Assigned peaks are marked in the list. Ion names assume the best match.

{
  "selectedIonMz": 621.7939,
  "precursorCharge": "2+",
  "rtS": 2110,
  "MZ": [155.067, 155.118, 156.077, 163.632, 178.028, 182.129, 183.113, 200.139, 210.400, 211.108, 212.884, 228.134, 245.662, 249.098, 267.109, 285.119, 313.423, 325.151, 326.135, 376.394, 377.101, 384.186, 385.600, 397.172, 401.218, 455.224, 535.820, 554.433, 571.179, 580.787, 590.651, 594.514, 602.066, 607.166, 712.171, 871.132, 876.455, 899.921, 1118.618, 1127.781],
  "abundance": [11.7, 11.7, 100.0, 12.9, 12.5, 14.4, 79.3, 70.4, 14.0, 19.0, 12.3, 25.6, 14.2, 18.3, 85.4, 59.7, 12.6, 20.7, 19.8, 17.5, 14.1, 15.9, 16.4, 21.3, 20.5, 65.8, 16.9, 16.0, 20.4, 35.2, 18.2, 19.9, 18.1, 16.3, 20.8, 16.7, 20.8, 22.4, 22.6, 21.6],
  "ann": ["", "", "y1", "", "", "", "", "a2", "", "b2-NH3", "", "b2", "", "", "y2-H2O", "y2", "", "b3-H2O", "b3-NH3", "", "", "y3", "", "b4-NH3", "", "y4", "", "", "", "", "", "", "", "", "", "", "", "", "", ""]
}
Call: QVDAM[Oxidation]NLAVEH
ID confidence: firm, 99%
PTMs: oxidation on M5; Precursor error: +1.8 ppm; Cleavages seen: 5 of 10; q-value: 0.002; From protein: Phasin domain-containing protein (THSYN_06895, A0A2K8U536); Residues: 39-49; Species: Candidatus Thiodictyon; Observed mass: 1241.573 Da; Termini: one end was not made by the enzyme; Residues whose order the peaks leave open: Q1-V2, D3-L7

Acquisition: The sample comes from Candidatus Thiodictyon syntrophicum str. Cad16. Sample conditions: strain: Cad16T; genome: GCA_002813775.1; material: cells from in situ dialysis bag culture; medium: autotrophic Pfennig's medium II; setting: Lake Cadagno chemocline, in situ. Protease: trypsin. Instrument: Q Exactive; fragmentation: HCD.